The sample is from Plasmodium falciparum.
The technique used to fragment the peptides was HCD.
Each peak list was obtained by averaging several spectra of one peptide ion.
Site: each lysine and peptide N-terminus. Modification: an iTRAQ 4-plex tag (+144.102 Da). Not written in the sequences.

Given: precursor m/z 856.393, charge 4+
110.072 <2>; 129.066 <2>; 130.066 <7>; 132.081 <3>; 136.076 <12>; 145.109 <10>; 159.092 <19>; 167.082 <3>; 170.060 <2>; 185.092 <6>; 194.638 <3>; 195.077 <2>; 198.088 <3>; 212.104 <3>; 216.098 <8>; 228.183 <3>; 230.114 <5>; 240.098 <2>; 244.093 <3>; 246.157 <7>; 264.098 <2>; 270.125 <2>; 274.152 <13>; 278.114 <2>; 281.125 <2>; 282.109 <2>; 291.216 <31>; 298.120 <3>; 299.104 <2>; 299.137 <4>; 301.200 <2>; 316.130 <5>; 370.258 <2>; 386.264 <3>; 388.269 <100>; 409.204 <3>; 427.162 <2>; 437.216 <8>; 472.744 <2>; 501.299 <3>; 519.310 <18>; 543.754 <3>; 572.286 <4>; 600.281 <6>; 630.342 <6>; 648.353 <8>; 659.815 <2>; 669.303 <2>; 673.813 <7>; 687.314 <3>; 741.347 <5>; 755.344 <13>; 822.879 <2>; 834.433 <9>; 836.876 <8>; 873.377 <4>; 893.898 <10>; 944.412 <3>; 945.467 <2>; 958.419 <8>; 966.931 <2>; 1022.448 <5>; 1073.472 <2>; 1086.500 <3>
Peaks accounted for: y1 at 291.216 | y2 at 388.269 | y2^2 at 194.638 | y3 at 519.310 | y4 at 648.353 | y5 at 834.433 | b1 at 274.152 | b2 at 437.216 | b3 at 600.281 | b4 at 687.314 | b6 at 873.377 | b8 at 1086.500 | b8^2 at 543.754 | b10^2 at 673.813 | b11^2 at 755.344 | b12^2 at 836.876 | b13^2 at 893.898 | b14^2 at 958.419 | b15^2 at 1022.448 | y2-H2O at 370.258 | y3-H2O at 501.299 | y4-H2O at 630.342 | y5-NH3^2 at 409.204 | y6-NH3 at 945.467 | y6-H2O^2 at 472.744 | b4-H2O at 669.303 | a1 at 246.157 | a3 at 572.286 | int(TN-H2O) at 198.088 | int(QT-H2O) at 212.104 | int(TN) at 216.098 | int(QT) at 230.114 | int(NE) at 244.093 | int(YN) at 278.114 | int(WE-H2O) at 298.120 | int(WE) at 316.130 | imm Y at 136.076 | imm W at 159.092 | intact tag at 145.109
Top hit: EYYSGEGRPYYYNEQTNTTQWEMPK [99%]
Mods: only the fixed ones
Molecular formula: C148[13C]6H216N36[15N]2O49S
Calculated mass: 3421.5441 Da
Explained intensity: 84%
Cleavages seen: 17 of 24